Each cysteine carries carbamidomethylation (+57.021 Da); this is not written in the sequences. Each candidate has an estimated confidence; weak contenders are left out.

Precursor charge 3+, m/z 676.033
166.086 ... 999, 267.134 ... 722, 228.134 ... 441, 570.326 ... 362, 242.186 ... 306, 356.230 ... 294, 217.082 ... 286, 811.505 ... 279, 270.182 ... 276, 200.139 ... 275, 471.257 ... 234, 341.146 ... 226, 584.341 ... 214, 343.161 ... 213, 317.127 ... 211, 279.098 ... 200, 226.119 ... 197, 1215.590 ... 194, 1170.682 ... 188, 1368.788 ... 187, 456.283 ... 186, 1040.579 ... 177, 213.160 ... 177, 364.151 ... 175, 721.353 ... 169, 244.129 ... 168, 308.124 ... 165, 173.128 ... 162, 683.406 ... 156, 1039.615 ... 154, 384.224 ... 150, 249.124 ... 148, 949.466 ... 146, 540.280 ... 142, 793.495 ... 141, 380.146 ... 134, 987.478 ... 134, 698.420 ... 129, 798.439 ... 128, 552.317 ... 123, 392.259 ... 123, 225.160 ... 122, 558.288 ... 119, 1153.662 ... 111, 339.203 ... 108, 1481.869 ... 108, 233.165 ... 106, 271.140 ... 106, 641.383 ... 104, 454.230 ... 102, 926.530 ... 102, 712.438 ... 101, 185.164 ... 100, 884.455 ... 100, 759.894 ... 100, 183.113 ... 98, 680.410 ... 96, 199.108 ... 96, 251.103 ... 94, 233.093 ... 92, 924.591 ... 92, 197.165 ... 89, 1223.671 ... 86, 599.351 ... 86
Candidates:
#1 IKNLDKVIDNKSIYDTF	confident
Molecular formula: C92H148N22O29
Calculated monoisotopic mass: 2025.0783 Da
Explained intensity: 61%
Backbone bonds with an ion: 13 of 16
Measured neutral mass: 2025.077 Da
Order not fixed by the main ion series: I1-K2, L4-D5, Y14-D15
Peak labels: 166.09: y1, 185.16: VI-CO internal, 200.14: NL-CO internal, 213.16: VI internal, 217.08: DT internal, 225.16: b2-NH3, 228.13: NL internal, 242.19: b2, 244.13: DK internal, 249.12: y2-H2O, 251.10: YD-CO internal, 267.13: y2, 279.10: YD internal, 339.20: b3-NH3, 343.16: NLD internal, 356.23: b3, 364.15: y3-H2O, 380.15: YDT internal, 456.28: LDKV internal, 471.26: KNLD internal, 584.34: b5, 641.38: b11++, 712.44: b6, 793.50: b7-H2O, 811.51: b7, 924.59: b8, 987.48: y8, 1039.62: b9, 1153.66: b10, 1215.59: y10, 1368.79: b12, 1481.87: b13

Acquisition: The biological material was derived from Caenorhabditis elegans. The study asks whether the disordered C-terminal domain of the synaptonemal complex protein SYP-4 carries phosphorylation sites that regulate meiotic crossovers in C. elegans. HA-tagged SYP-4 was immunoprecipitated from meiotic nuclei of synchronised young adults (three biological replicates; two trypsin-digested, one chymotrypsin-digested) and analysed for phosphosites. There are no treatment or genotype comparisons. The digesting enzyme was chymotrypsin.